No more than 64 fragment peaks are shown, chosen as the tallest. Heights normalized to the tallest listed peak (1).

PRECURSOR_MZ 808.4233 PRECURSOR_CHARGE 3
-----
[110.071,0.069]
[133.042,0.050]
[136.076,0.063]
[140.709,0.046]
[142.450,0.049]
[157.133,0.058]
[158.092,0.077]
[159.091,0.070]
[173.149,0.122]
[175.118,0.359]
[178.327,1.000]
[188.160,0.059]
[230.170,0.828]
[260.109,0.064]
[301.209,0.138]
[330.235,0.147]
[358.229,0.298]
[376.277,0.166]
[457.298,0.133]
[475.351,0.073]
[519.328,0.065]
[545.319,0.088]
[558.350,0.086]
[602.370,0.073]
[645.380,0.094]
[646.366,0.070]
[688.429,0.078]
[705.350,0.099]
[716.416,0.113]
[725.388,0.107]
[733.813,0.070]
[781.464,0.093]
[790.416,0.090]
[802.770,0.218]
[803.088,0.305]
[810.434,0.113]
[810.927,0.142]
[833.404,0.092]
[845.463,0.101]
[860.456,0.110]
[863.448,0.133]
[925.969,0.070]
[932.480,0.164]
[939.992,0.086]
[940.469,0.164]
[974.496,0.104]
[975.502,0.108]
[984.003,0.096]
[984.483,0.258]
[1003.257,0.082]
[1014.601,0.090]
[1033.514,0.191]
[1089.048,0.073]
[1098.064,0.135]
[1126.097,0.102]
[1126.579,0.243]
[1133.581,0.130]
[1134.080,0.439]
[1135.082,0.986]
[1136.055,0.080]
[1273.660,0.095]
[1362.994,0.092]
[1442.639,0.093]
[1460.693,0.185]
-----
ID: [TMT6plex]-QVTSAEEC[Carbamidomethyl]K[TMT6plex]QVC[Carbamidomethyl]WALR
Conf.: very strong, 99%
Lower-ranked matches: none close
PTMs: a TMT 6/10/11-plex tag on the N-terminus, carbamidomethylation on C8, a TMT 6/10/11-plex tag on K9 and carbamidomethylation on C12 | Intensity explained: 34% | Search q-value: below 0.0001 | Taxon: Homo sapiens | Precursor neutral mass: 2422.248 Da | Order taken from the database: C8-K9, W13-L15
Annotated peaks:
| m/z | ion |
|---|---|
| 175.118 | y1+ |
| 545.319 | y4+ |
| 705.350 | y5+ |
| 932.480 | y7+ |
| 725.388 | y9++ |
| 984.003 | y14++ |
| 1033.514 | y15++ |
| 358.229 | b1+ |
| 457.298 | b2+ |
| 558.350 | b3+ |
| 645.380 | b4+ |
| 716.416 | b5+ |
| 845.463 | b6+ |
| 974.496 | b7+ |
| 810.434 | b10++ |
| 939.992 | b12++ |
| 158.092 | y1-NH3+ |
| 330.235 | a1+ |
| 133.042 | imm. C(cam) |
| 159.091 | imm. W |
| 230.170 | whole tag |
| 975.502 | b7+ isotope |

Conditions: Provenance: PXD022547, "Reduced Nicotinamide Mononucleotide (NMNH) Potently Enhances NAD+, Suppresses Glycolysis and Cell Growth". Biological source: Homo sapiens. Experimental condition: material: cultured cells. Digestion enzyme: trypsin. Tandem mass spectra were obtained on Orbitrap Fusion Lumos by means of HCD fragmentation.